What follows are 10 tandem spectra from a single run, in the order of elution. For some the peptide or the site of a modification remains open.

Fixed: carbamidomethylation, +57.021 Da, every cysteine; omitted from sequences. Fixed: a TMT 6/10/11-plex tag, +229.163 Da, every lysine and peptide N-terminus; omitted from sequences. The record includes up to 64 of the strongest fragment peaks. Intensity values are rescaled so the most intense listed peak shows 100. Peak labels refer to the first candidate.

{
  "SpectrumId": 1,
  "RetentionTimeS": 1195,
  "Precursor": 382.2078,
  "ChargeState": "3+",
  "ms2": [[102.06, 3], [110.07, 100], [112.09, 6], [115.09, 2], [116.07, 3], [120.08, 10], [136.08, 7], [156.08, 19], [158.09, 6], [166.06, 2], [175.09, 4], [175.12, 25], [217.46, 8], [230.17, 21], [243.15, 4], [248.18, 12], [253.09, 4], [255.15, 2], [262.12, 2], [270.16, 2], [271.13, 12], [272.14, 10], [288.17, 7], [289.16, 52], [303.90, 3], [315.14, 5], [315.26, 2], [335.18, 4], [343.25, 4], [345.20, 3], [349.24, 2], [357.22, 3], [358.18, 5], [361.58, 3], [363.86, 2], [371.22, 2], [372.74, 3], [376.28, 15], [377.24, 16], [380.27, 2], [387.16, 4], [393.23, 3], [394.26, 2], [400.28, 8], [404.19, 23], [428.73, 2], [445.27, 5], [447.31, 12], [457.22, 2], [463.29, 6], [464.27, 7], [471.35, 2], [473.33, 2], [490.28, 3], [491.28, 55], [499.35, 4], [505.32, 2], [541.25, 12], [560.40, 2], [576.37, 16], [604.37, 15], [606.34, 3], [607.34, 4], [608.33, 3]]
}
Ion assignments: 175.12 -> y1 +R, 289.16 -> y2 +N, 404.19 -> y3 +N(deam), 541.25 -> y4 +H, 271.13 -> y4++, 377.24 -> b1 +F, 491.28 -> b2 +N, 604.37 -> b3 +I, 371.22 -> b4++ +H, 428.73 -> b5++ +N(deam), 158.09 -> y1-NH3, 272.14 -> y2-NH3, 387.16 -> y3-NH3, 349.24 -> a1, 463.29 -> a2, 576.37 -> a3, 253.09 -> internal-HN(deam), 110.07 -> imm H, 112.09 -> imm R-NH3, 120.08 -> imm F, 230.17 -> cleaved tag
Peptide: FNIHN(deam)NR
Conf.: 99%

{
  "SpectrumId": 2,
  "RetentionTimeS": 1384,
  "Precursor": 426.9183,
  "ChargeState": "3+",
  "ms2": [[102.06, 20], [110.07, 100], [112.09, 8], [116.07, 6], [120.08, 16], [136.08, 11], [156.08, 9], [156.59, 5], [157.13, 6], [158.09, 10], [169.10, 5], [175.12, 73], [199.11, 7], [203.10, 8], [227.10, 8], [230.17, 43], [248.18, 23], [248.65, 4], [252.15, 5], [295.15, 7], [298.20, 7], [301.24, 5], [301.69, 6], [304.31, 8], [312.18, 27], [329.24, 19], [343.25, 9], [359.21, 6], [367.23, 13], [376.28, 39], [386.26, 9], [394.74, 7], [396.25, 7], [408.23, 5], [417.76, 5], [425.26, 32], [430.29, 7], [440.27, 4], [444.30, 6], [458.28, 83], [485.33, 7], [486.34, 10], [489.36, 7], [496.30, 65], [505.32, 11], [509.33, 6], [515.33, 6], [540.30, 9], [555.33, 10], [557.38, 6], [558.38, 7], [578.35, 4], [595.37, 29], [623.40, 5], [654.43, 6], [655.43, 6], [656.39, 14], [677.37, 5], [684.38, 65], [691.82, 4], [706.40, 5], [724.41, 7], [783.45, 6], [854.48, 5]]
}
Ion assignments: 175.12 -> y1 +R, 312.18 -> y2 +H, 156.59 -> y2++, 425.26 -> y3 +I, 496.30 -> y4 +A, 248.65 -> y4++, 595.37 -> y5 +V, 724.41 -> y6 +E, 329.24 -> b1 +V, 458.28 -> b2 +E, 555.33 -> b3 +P, 684.38 -> b4 +E, 783.45 -> b5 +V, 854.48 -> b6 +A, 158.09 -> y1-NH3, 295.15 -> y2-NH3, 408.23 -> y3-NH3, 706.40 -> y6-H2O, 440.27 -> b2-H2O, 301.24 -> a1, 430.29 -> a2, 656.39 -> a4, 199.11 -> internal-EP-CO, 227.10 -> internal-EP, 102.06 -> imm E, 110.07 -> imm H, 112.09 -> imm R-NH3, 230.17 -> cleaved tag
Peptide: VEPEVAIHR
Conf.: 99%

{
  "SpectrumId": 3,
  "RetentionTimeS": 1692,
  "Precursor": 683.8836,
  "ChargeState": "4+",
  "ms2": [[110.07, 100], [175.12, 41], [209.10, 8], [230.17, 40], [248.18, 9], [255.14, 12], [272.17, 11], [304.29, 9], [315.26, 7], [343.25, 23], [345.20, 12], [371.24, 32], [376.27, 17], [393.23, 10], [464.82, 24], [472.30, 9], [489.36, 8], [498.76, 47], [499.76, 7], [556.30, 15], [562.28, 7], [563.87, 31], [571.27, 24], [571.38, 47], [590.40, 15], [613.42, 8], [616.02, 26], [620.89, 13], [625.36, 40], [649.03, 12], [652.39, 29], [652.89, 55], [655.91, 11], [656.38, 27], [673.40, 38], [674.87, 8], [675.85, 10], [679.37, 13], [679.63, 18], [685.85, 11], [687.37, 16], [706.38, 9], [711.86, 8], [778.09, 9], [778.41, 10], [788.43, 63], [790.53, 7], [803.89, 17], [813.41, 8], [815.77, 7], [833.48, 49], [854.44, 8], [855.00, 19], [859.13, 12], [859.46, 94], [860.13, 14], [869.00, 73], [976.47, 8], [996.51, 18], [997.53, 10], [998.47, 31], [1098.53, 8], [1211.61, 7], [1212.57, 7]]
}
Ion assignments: 175.12 -> y1 +R, 673.40 -> y6, 788.43 -> y7 +D, 859.46 -> y8 +A, 996.51 -> y9 +H, 498.76 -> y9++, 711.86 -> y15++, 803.89 -> y17++ +PS, 343.25 -> b1 +I, 464.82 -> b4++ +VEK, 563.87 -> b6++ +PT, 655.91 -> b8++ +PS, 833.48 -> b13++, 869.00 -> b14++ +A, 625.36 -> b15+++ +H, 649.03 -> b16+++ +A, 687.37 -> b17+++ +D, 706.38 -> b18+++ +G, 778.09 -> b20+++ +SQ, 815.77 -> b21+++ +I, 656.38 -> y6-NH3, 315.26 -> a1, 679.37 -> precursor-H2O++++, 679.63 -> precursor-NH3++++, 209.10 -> internal-AH, 110.07 -> imm H, 230.17 -> cleaved tag
Peptide: IVEKPTPSGPSGGAHADGSQIIR
Conf.: 99%

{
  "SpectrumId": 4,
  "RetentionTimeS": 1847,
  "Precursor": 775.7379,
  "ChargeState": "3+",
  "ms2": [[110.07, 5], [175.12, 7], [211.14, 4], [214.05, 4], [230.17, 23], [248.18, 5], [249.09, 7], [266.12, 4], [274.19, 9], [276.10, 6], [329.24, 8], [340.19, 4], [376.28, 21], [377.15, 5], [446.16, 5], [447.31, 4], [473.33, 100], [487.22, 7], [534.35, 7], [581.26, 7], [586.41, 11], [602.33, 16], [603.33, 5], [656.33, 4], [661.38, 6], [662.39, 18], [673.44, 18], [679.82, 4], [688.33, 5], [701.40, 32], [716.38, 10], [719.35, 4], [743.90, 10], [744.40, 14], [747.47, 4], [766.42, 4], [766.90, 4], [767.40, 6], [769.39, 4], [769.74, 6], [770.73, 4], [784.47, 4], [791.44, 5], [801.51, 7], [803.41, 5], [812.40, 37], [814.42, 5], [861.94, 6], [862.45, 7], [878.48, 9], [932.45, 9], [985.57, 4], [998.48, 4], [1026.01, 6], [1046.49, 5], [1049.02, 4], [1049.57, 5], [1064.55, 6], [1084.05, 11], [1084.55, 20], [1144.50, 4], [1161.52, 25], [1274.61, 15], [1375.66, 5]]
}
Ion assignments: 376.28 -> y1 +K, 473.33 -> y2 +P, 586.41 -> y3 +L, 673.44 -> y4 +S, 801.51 -> y5 +Q, 602.33 -> b4, 716.38 -> b5 +N, 803.41 -> b6 +S, 932.45 -> b7 +E, 1046.49 -> b8 +N, 1161.52 -> b9 +D, 1274.61 -> b10 +I, 1375.66 -> b11 +T, 784.47 -> y5-NH3, 1144.50 -> b9-NH3, 769.39 -> precursor-NH3+++, 211.14 -> internal-LP, 249.09 -> internal-TM(ox), 276.10 -> internal-M(ox)Q, 377.15 -> internal-TM(ox)Q, 230.17 -> cleaved tag
Peptide: AATENSENDITM(ox)QSLPK selected as M+2
Conf.: 99%

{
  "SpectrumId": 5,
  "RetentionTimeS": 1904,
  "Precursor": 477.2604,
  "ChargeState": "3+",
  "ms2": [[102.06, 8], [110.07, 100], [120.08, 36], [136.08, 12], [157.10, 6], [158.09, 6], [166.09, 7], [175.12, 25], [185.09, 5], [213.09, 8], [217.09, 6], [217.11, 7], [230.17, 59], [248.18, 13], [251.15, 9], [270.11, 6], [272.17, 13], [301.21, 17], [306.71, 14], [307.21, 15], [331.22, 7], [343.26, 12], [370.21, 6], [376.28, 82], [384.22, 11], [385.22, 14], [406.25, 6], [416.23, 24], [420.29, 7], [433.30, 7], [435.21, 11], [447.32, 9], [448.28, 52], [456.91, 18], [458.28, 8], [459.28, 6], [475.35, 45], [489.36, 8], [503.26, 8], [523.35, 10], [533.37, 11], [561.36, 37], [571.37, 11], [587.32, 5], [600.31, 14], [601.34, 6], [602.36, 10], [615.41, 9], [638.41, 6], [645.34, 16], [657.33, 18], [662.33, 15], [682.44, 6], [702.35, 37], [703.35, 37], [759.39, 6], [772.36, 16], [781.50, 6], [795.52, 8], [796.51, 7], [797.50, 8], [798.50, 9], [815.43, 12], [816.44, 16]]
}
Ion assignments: 175.12 -> y1 +R, 416.23 -> y4 +PGS, 503.26 -> y5 +S, 600.31 -> y6 +P, 657.33 -> y7 +G, 772.36 -> y8 +N(deam), 435.21 -> y9++ +P, 301.21 -> b1 +A, 448.28 -> b2 +F, 561.36 -> b3 +I, 158.09 -> y1-NH3, 533.37 -> a3, 270.11 -> internal-PN(deam)G, 120.08 -> imm F, 230.17 -> cleaved tag
Peptide: AFIPN(deam)GPSPGSR
Conf.: 99%

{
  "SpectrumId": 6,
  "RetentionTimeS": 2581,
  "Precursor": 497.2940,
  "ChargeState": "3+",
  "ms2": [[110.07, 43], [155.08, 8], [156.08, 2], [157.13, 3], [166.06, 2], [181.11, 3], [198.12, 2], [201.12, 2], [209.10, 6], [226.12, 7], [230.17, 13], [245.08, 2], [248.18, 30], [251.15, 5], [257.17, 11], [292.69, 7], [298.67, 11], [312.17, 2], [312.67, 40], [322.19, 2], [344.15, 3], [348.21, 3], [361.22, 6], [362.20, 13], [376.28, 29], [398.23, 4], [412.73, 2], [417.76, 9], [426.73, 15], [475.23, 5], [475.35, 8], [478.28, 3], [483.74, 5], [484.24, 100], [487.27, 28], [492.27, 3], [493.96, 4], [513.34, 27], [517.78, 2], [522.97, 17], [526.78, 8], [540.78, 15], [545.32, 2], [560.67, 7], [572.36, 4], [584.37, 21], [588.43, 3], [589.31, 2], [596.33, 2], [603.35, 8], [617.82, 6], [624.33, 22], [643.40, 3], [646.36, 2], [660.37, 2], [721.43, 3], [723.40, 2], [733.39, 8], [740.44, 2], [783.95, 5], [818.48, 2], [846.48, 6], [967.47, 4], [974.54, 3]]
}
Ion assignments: 376.28 -> y1 +K, 513.34 -> y2 +H, 257.17 -> y2++, 584.37 -> y3 +A, 292.69 -> y3++, 721.43 -> y4 +H, 361.22 -> y4++, 417.76 -> y5++ +L, 322.19 -> internal-LHA, 110.07 -> imm H, 230.17 -> cleaved tag
Peptide: WHTLHAHK selected as M+2
Conf.: 95%

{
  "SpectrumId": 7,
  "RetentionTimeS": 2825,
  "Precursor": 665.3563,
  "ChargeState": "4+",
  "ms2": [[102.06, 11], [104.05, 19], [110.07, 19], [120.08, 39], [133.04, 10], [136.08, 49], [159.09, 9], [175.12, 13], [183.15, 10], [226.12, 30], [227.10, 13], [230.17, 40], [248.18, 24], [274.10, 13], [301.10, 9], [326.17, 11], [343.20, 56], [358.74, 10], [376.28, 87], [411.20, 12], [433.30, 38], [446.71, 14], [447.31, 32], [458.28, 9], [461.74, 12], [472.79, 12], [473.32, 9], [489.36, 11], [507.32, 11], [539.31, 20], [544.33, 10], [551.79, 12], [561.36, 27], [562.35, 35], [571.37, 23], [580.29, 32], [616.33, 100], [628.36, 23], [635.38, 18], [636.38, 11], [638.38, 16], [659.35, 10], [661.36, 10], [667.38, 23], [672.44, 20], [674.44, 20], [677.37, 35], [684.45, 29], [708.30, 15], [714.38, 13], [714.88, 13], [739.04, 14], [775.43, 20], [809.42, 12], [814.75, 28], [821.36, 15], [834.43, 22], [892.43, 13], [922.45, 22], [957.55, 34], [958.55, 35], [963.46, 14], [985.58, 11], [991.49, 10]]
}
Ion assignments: 376.28 -> y1 +K, 507.32 -> y2 +M, 551.79 -> y7++, 922.45 -> y14++, 358.74 -> b2++ +KE, 472.79 -> b4++ +VE, 616.33 -> b7++ +GDD, 963.46 -> y15-NH3++, 326.17 -> internal-VPE, 102.06 -> imm E, 104.05 -> imm M, 230.17 -> cleaved tag
Peptide: KEVEGDDVPESIMLEMK with a sodium ion in place of a proton (+21.982 Da) (unlocalised)
Conf.: 90%

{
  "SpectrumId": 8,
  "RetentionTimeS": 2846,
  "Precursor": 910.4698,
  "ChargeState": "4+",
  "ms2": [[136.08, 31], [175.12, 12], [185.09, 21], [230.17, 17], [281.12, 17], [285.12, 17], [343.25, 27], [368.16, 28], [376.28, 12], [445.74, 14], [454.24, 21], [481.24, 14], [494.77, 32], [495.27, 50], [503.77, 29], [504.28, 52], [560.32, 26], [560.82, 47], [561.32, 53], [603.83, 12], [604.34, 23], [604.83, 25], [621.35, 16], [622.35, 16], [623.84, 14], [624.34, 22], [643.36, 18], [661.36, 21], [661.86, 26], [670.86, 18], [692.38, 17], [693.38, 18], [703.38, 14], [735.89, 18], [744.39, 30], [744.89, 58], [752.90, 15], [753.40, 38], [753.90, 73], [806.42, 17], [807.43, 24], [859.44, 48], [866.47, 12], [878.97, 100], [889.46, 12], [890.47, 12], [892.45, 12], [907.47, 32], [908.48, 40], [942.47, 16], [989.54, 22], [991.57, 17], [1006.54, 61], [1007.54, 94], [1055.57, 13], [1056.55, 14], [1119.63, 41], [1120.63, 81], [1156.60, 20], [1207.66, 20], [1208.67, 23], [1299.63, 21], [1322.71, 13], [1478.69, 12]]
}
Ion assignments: 175.12 -> y1 +R, 1299.63 -> y11, 643.36 -> b4, 859.44 -> b6 +SE, 1055.57 -> b8 +PV, 1156.60 -> b9 +T, 136.08 -> imm Y, 230.17 -> cleaved tag
Peptide: QDAVSEPVTPASLAALQSDVQPVGHDYVEEVR selected as M+3
Conf.: 55%
Lower-ranked matches: EPLQERFFRPHFLQAPGDM(ox)VAHEGRLCR (prob. 15%); none of these (prob. 30%)

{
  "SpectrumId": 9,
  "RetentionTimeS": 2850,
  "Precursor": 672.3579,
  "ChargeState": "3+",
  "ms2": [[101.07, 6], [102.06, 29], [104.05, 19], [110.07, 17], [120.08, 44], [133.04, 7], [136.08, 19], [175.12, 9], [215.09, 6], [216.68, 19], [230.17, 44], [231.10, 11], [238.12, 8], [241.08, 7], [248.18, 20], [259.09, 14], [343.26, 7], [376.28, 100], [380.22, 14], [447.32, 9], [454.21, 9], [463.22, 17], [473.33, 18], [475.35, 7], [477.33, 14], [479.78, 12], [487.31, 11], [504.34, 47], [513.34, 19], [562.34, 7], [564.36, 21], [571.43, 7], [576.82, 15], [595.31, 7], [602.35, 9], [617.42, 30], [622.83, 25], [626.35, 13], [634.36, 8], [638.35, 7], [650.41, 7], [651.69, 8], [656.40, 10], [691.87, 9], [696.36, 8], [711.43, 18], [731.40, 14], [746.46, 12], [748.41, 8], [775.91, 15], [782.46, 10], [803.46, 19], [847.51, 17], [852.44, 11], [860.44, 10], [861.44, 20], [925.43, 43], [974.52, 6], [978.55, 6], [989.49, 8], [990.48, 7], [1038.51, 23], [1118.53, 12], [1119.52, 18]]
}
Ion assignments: 376.28 -> y1 +K, 477.33 -> y2 +T, 564.36 -> y3 +S, 711.43 -> y4 +F, 782.46 -> y5 +A, 343.26 -> b1 +L, 602.35 -> b4 +AGM, 731.40 -> b5 +E, 860.44 -> b6 +E, 989.49 -> b7 +E, 1118.53 -> b8 +E, 102.06 -> imm E, 104.05 -> imm M, 120.08 -> imm F, 230.17 -> cleaved tag, 861.44 -> b6 13C, 1119.52 -> b8 13C
Peptide: LAGMEEEELAFSTK selected as M+2
Conf.: 90%

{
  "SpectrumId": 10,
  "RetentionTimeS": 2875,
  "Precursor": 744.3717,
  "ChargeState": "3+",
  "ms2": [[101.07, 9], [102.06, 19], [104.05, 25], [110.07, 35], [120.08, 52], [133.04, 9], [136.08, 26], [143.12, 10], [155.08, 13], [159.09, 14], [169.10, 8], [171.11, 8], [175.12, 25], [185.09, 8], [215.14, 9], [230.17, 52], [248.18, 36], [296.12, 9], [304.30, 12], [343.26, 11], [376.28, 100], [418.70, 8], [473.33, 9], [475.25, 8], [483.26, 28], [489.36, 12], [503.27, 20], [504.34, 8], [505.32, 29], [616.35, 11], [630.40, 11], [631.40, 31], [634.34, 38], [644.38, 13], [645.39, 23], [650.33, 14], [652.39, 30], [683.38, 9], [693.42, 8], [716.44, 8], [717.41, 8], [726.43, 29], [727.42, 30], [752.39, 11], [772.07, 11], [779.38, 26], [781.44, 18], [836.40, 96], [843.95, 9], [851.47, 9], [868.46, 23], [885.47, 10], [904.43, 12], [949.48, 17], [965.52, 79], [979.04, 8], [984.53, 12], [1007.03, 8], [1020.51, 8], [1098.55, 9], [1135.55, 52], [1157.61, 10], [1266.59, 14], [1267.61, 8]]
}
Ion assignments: 376.28 -> y1 +K, 505.32 -> y2 +E, 652.39 -> y3 +F, 781.44 -> y4 +E, 868.46 -> y5 +S, 965.52 -> y6 +P, 483.26 -> y6++, 503.27 -> b3 +ASD, 650.33 -> b4 +F, 779.38 -> b5 +E, 836.40 -> b6 +G, 949.48 -> b7 +I, 1020.51 -> b8 +A, 1135.55 -> b9 +D, 1266.59 -> b10 +M, 143.12 -> internal-GI-CO, 171.11 -> internal-GI, 185.09 -> internal-PS, 102.06 -> imm E, 104.05 -> imm M, 120.08 -> imm F, 230.17 -> cleaved tag
Peptide: ASDFEGIADMPSEFEK
Conf.: 99%

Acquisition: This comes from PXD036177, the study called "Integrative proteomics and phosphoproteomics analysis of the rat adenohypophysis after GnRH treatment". The sample was sourced from Rattus norvegicus. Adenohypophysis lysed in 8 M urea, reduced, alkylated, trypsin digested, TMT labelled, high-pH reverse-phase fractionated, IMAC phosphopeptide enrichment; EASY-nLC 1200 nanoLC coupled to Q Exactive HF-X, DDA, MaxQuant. Conditions of this sample: material: adenohypophysis; multiplexed conditions: negative control and GnRH (gonadorelin) treated. Enzyme: trypsin. For these spectra the fragmentation method was HCD.